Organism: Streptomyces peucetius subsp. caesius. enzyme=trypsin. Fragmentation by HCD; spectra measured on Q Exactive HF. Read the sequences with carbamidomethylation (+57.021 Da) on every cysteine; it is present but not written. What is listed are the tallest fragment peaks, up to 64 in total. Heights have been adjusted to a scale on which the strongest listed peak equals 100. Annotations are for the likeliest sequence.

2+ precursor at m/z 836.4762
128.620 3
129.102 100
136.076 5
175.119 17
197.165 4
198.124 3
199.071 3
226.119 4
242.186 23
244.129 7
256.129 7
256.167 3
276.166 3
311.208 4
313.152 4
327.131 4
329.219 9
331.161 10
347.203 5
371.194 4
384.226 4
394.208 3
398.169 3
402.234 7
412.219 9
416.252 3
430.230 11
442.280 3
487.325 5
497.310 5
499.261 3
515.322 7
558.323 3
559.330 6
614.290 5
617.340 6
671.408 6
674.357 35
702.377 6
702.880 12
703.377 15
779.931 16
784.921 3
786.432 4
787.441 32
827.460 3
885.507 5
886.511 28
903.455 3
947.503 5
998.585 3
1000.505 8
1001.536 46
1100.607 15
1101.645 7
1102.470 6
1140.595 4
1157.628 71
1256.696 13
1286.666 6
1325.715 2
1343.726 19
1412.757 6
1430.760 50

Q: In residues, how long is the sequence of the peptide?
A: It contains 17 residues.

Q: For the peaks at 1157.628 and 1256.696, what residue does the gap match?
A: With a residue mass of 99.068, valine (V) matches the gap of 99.068.

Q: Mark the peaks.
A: 175.119 -> y1, 276.166 -> y2, 347.203 -> y3, 617.340 -> y6, 674.357 -> y7, 787.441 -> y8, 886.511 -> y9, 1001.536 -> y10, 1100.607 -> y11, 1157.628 -> y12, 1256.696 -> y13, 1343.726 -> y14, 1430.760 -> y15, 779.931 -> y16^2+, 242.186 -> b2, 329.219 -> b3, 416.252 -> b4, 515.322 -> b5, 671.408 -> b7, 786.432 -> b8, 885.507 -> b9, 998.585 -> b10, 1140.595 -> y12-17, 1325.715 -> y14-18, 1412.757 -> y15-18, 311.208 -> b3-18, 497.310 -> b5-18, 487.325 -> a5, 827.460 -> precursor-18^2+, 226.119 -> int(SVG-18), 244.129 -> int(SVG), 256.167 -> int(VGV), 331.161 -> int(SSVG), 371.194 -> int(VGVD), 402.234 -> int(KSSV)

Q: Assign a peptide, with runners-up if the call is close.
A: IKSSVGVDVIGGNVATR
Certainty: firm, 99%